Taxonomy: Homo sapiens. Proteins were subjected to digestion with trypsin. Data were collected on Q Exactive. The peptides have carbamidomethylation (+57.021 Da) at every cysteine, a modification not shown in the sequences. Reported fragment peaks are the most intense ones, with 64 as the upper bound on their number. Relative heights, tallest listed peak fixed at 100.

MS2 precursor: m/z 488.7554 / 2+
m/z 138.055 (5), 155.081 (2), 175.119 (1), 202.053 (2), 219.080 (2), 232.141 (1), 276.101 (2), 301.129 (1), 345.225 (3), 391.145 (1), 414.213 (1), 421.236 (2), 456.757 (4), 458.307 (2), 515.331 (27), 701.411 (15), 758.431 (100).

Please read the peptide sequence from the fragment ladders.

From precursor m/z 488.7554 and charge 2+, the neutral mass comes to 975.496 Da.

The y ions, taken from the C-terminus, build up from water plus a proton (19.018):
y1 175.119: +156.101 = R
y2 232.141: +57.022 = G
y3 345.225: +113.084 = L/I
y4 458.307: +113.082 = L/I
y5 515.331: +57.024 = G
y6 701.411: +186.080 = W
y7 758.431: +57.020 = G
What is left from the last y ion to MH+: 218.07 = a gap that fits A + M(+15.99), or M + S (order open)

b ladder, starting at 1.007 for a proton, read from the N-terminus:
b2 219.080: +218.073 = a gap that fits A + M(+15.99), or M + S (order open)
b3 276.101: +57.021 = G

Putting the steps together: [218.073 Da]GWGLLGR. This is not a full sequence. I and L are not distinguished.

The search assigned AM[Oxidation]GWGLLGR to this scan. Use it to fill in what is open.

- AM[Oxidation]: calculated 218.073, observed 218.073
Whole peptide: calculated 975.496 Da, measured 975.496.

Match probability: 0.99
Assigned peaks: 155.081 -> b2-CH4SO; 175.119 -> y1; 219.080 -> b2; 232.141 -> y2; 276.101 -> b3; 301.129 -> int. GWG; 345.225 -> y3; 391.145 -> int. M[Oxidation]GW; 414.213 -> int. GWGL; 456.757 -> parent-CH4SO++; 458.307 -> y4; 515.331 -> y5; 701.411 -> y6; 758.431 -> y7